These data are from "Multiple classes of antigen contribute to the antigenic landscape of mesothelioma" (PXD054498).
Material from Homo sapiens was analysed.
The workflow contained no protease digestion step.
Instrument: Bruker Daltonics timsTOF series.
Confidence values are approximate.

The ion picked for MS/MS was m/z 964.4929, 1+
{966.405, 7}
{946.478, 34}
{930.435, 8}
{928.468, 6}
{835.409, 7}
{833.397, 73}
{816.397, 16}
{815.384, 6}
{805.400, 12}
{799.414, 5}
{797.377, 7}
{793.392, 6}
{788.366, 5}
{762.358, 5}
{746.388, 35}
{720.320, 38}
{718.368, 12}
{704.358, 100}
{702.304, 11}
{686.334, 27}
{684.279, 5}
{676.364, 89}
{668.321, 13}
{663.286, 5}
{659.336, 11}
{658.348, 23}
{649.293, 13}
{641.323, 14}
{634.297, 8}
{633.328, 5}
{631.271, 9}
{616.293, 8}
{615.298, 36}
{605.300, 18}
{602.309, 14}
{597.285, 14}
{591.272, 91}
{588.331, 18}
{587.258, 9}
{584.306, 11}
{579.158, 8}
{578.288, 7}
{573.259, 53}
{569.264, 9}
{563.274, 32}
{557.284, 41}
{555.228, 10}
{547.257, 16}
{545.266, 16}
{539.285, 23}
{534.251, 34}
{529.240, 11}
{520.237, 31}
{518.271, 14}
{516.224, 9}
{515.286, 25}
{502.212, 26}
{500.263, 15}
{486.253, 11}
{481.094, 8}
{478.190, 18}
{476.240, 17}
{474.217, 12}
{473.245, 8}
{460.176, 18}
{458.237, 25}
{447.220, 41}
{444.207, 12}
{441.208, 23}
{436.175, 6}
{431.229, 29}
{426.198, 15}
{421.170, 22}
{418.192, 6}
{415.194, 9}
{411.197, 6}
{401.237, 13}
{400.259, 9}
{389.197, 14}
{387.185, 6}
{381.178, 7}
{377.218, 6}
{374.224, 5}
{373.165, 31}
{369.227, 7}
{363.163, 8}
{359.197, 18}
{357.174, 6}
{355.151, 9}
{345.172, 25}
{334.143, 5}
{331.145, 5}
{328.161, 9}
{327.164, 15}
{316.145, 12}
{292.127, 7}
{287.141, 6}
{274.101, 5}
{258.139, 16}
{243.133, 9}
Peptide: FALDSGLEI
Estimated confidence: 99%
Other contenders: none
Modifications: none | Molecular formula: C44H69N9O15 | Matched intensity: 43% | Protein: Alpha-catulin (CTNNAL1, Q9UBT7) | Measured neutral mass: 963.486 Da | Residues whose order the peaks leave open: F1-A2, L3-D4
Fragment annotation: b7 = 704.358, b6 = 591.272, a7 = 676.364, b8 = 833.397, b6-H2O = 573.259, b4 = 447.220, y6-H2O = 615.298, y7 = 746.388, b5 = 534.251, p-H2O = 946.478, a6 = 563.274, LDSG internal = 373.165, SGL internal = 258.139, y5-H2O = 500.263, y5 = 518.271, a8 = 805.400, LDS internal = 316.145, y2-H2O = 243.133, y6-H2O isotope = 616.293, b8-H2O = 815.384, ALDS internal = 387.185, y8-H2O = 799.414, y3 = 374.224